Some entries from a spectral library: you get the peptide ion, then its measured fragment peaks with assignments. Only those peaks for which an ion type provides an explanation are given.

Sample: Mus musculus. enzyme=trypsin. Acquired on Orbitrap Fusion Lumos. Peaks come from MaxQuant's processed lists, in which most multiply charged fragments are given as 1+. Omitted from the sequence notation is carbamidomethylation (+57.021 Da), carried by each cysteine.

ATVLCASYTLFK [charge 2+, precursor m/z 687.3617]
120.081		12.9 (Imm-F)
129.102		6.8 (y1-H2O)
130.086		4.7 (y1-NH3)
133.043		3.9 (Imm-C(cam))
136.076		4.3 (Imm-Y)
145.097		6.4 (a2)
147.113		12.2 (y1)
155.081		9.4 (b2-H2O)
159.076		5.7 (int. AS)
173.092		14.0 (b2)
173.128		7.4 (int. TV-CO)
185.165		11.8 (int. VL-CO)
187.144		5.3 (int. TL-CO)
201.123		5.8 (int. TV)
213.160		4.7 (int. VL)
215.139		5.1 (int. TL)
254.150		68.0 (b3-H2O)
272.161		9.4 (b3)
274.123		9.9 (int. LC)
294.182		13.8 (y2)
407.266		8.0 (y3)
486.241		3.7 (y8-H2O++)
495.243		4.2 (y8++)
508.314		11.9 (y4)
671.377		7.6 (y5)
758.407		29.0 (y6)
829.448		41.3 (y7)
989.478		100.0 (y8)
1102.561		57.2 (y9)
1201.625		12.0 (y10)
Certainty: confident, 99%

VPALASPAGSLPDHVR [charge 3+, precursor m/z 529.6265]
169.134		9.2 (a2)
175.119		10.7 (y1)
197.129		40.2 (b2)
360.199		9.0 (y6-NH3++)
411.247		23.2 (y3)
526.276		8.4 (y4)
623.327		100.0 (y5)
833.451		10.2 (b10-H2O)
880.464		20.3 (y8)
951.502		8.8 (y9)
1048.554		36.7 (y10)
1135.586		8.9 (y11)
Certainty: confident, 99%

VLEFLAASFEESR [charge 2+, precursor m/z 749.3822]
175.119		2.8 (y1)
185.127		1.5 (int. LA)
185.165		27.6 (a2)
213.160		26.4 (b2)
215.139		1.3 (int. LE-CO)
233.166		2.3 (int. FL-CO)
243.134		5.9 (int. LE)
249.124		5.0 (int. EF-CO)
261.160		3.4 (int. FL)
262.152		8.3 (y2)
277.119		8.4 (int. EF)
332.199		2.0 (int. FLA)
342.203		18.9 (b3)
372.193		6.6 (int. LEF-H2O)
390.201		19.8 (int. LEF)
461.237		2.4 (int. EFLA)
471.261		1.3 (b4-H2O)
489.271		9.1 (b4)
503.288		1.9 (int. LEFL)
520.236		3.2 (y4)
602.358		1.2 (b5)
667.306		11.0 (y5)
754.337		35.2 (y6)
807.364		3.7 (y7-H2O)
825.374		61.0 (y7)
878.402		2.9 (y8-H2O)
879.393		2.1 (y8-NH3)
896.410		100.0 (y8)
1009.494		50.9 (y9)
1156.561		44.7 (y10)
1267.591		2.3 (y11-H2O)
1285.603		41.0 (y11)
Certainty: confident, 99%

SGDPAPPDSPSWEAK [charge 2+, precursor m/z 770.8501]
141.102		1.3 (int. PA-CO)
145.060		1.3 (b2)
147.112		2.2 (y1)
169.097		4.1 (int. PA)
213.086		1.7 (int. DP)
218.150		3.1 (y2)
260.088		4.7 (b3)
357.141		6.2 (b4)
397.175		1.5 (int. PPDS)
410.169		1.4 (b5-H2O)
428.179		8.5 (b5)
508.739		4.2 (y9++)
717.358		3.9 (y6)
804.388		5.1 (y7)
919.416		3.6 (y8)
1016.469		11.8 (y9)
1095.506		2.2 (y10-H2O)
1113.525		100.0 (y10)
1184.569		3.5 (y11)
Certainty: confident, 99%